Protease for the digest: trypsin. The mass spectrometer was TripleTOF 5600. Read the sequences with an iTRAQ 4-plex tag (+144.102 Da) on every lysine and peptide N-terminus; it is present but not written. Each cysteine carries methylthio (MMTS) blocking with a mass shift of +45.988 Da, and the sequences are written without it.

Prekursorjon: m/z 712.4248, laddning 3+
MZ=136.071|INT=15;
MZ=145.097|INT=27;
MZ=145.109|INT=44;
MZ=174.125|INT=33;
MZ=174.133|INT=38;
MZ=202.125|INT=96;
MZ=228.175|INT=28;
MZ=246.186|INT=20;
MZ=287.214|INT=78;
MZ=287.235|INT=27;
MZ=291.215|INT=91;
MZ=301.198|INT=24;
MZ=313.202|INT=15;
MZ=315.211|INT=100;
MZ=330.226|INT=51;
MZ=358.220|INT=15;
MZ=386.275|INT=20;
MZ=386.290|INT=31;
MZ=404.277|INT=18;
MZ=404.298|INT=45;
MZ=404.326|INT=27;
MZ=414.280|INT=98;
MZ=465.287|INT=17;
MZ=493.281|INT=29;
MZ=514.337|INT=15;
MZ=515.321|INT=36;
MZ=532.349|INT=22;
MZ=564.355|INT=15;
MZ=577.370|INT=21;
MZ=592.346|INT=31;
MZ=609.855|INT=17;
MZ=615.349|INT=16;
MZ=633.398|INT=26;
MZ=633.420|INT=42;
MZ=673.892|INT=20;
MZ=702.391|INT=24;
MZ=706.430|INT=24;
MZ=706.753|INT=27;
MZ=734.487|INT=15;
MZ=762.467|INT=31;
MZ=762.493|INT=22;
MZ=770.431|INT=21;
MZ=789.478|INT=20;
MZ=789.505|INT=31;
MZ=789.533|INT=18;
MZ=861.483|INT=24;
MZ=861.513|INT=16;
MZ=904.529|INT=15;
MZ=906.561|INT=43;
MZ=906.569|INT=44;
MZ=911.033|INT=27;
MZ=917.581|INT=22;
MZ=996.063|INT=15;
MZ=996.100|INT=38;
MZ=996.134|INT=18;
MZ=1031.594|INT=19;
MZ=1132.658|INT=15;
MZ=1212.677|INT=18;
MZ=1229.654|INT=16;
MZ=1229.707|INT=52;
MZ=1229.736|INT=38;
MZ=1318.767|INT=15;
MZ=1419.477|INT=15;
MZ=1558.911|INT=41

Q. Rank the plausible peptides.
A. GIVYGKPTNQGVTQLK
Assignment confidence: high, 99%

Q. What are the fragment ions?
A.
cleaved tag 145.109
a1+ 174.133
y1+ 291.215
b2+ 315.211
internal GK 330.226
y5-NH3++ 358.220
a3+ 386.290
y2+ 404.298
b3+ 414.280
y3-NH3+ 515.321
y3+ 532.349
b9++ 609.855
y10++ 615.349
y4+ 633.398
b10++ 673.892
b11++ 702.391
prec-H2O+++ 706.430
prec-NH3+++ 706.753
y6+ 789.505
y13++ 861.483
b6+ 906.569
y14++ 911.033
y8+ 1031.594
y9+ 1132.658
y10-NH3+ 1212.677
y10+ 1229.707
y12+ 1558.911

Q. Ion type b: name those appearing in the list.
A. b2, b3, b6, b9, b10 and b11.